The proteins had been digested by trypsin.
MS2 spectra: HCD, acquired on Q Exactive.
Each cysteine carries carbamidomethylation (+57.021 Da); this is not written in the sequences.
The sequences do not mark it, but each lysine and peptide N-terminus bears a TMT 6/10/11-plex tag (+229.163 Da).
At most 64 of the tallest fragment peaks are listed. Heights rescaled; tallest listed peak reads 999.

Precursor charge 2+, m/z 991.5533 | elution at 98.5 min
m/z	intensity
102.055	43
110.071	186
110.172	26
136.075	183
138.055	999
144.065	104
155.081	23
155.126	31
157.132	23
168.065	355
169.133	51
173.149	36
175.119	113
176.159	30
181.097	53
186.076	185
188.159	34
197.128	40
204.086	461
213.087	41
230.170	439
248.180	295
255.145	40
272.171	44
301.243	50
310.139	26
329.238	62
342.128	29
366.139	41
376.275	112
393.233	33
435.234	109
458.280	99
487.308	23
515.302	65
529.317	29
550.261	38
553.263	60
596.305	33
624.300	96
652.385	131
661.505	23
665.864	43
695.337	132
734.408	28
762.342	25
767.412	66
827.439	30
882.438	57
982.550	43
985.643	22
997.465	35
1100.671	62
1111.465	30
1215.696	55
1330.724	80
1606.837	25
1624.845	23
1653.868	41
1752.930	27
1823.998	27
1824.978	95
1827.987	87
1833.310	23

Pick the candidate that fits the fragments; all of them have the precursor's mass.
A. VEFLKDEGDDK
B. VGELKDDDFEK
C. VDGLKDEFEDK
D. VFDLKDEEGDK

VGELKDDDFEK, listed as B.

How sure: confident
Fragment matches: immonium E 102.055, tag ion 230.170, a(1)+ 301.243, b(1)+ 329.238, y(1)+ 376.275, a(3)+ 487.308, b(3)+ 515.302, y(3)+ 652.385, b(8)++ 665.864, y(8)++ 734.408, y(4)+ 767.412, y(10)++ 827.439, y(5)+ 882.438, precursor-H2O++ 982.550, b(5)+ 985.643, y(6)+ 997.465, b(6)+ 1100.671, b(7)+ 1215.696, b(8)+ 1330.724, b(10)+ 1606.837, y(10)+ 1653.868